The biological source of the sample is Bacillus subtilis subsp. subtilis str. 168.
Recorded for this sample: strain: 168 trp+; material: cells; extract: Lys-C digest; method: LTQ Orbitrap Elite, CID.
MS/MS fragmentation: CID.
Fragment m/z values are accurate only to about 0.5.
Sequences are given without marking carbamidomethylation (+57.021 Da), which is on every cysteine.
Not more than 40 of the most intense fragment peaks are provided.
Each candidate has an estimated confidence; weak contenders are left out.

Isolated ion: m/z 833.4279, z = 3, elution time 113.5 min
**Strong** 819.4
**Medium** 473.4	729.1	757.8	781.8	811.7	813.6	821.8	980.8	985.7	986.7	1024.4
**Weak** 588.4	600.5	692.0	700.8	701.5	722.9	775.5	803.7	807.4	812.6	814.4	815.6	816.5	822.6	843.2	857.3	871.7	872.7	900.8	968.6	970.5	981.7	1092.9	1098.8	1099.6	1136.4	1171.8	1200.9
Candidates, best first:
1) [+43.0058]-LASHSCGTIEAETINGLIDLRGK, 0.85
Modifications: carbamylation on the N-terminus | Elemental formula: C104H176N32O37S | Share of listed intensity explained: 53% | Organism: Bacillus subtilis | Residues whose order the peaks leave open: G7-T8, A11-E12, G16-L17, L20-K23
Annotated peaks:
- y19++, 1024.4
- y9, 985.7
- y4, 473.4
- y21+++ or b14++, 757.8
- y22+++, 781.8
- y20+++, 729.1
- y18++, 980.8
- y15++, 821.8
- y9 M+1, 986.7
- y8, 871.7
- y6, 701.5
- y20++, 1092.9
- b10, 1099.6
- y5, 588.4
- y10, 1098.8
- b9, 970.5
- y22++, 1171.8
- b8, 857.3
- y9-NH3, 968.6
- y17++, 900.8
- y21++, 1136.4
- y11++, 600.5
- y8 M+1, 872.7